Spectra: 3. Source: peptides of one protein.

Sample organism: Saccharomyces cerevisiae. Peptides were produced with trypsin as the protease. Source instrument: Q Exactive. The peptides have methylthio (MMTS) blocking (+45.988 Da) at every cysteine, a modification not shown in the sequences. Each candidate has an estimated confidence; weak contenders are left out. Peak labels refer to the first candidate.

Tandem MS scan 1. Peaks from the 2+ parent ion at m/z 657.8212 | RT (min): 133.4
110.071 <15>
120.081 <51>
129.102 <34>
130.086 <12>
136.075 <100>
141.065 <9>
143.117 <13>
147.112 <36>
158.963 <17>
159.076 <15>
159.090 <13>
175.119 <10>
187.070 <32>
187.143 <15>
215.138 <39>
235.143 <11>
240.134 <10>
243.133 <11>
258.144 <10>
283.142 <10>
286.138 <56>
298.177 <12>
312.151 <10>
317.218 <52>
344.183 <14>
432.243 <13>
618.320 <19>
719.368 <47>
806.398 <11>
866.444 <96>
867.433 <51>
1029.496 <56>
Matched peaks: imm. F at 120.081 | y1-H2O at 129.102 | y1-NH3 at 130.086 | imm. Y at 136.075 | y1 at 147.112 | a2 at 159.076 | imm. W at 159.090 | b2 at 187.070 | a3 at 258.144 | b3 at 286.138 | y3 at 317.218 | y4 at 432.243 | y5 at 618.320 | y6 at 719.368 | y7 at 866.444 | y8 at 1029.496
Proposed peptides:
1. ADVYFTWDGIK: firm

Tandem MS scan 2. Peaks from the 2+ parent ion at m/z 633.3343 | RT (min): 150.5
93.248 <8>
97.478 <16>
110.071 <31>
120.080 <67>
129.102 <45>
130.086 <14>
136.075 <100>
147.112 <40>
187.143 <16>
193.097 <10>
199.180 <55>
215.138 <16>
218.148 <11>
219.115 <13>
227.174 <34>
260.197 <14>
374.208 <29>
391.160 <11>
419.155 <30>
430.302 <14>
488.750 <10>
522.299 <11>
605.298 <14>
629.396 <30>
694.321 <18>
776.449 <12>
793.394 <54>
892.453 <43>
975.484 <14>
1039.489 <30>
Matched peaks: y1-H2O at 129.102 | y1-NH3 at 130.086 | y1 at 147.112 | a2 at 199.180 | b2 at 227.174 | y2 at 260.197 | b3 at 374.208 | y4 at 430.302 | y6 at 694.321 | y7 at 793.394 | y8 at 892.453 | y9 at 1039.489
Proposed peptides:
1. LLM(+15.99)VVCDGLIK: firm

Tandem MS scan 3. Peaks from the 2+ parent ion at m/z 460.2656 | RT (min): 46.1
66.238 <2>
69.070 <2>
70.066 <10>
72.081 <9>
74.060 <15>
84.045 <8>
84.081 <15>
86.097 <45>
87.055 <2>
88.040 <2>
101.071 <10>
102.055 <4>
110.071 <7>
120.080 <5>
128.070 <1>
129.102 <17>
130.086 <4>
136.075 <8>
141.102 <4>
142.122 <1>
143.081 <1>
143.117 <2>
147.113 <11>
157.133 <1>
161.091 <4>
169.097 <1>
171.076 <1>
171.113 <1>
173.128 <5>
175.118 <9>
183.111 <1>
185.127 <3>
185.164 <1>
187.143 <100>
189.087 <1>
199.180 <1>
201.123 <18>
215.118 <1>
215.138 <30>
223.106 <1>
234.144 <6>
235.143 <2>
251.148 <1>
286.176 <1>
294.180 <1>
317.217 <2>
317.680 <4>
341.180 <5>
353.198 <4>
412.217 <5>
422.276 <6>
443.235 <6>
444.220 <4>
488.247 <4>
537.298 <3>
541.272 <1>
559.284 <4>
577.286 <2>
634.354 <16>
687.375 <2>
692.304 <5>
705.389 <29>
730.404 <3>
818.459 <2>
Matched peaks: imm. P at 70.066 | a1 at 74.060 | imm. K-NH3 at 84.081 | imm. L/I at 86.097 | imm. D at 88.040 | imm. F at 120.080 | y1-H2O at 129.102 | y1-NH3 at 130.086 | internal AP-CO at 141.102 | y1 at 147.113 | internal IA-CO at 157.133 | internal AP at 169.097 | internal IA at 185.127 | a2 at 187.143 | b2 at 215.138 | b3 at 286.176 | y2 at 294.180 | y5^2 at 317.680 | internal PDK at 341.180 | y6^2 at 353.198 | internal APDK at 412.217 | y3 at 422.276 | internal PDKF at 488.247 | y4 at 537.298 | y5 at 634.354 | y6-H2O at 687.375 | y6 at 705.389
Proposed peptides:
1. TIAPDKFK: firm

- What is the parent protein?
  Chitin synthase 3 (CHS3, P29465).

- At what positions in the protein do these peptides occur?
  ADVYFTWDGIK (360-370), LLMVVCDGLIK (686-696), TIAPDKFK (980-987).

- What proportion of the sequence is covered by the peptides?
  Coverage = 30/1165 residues = 3%.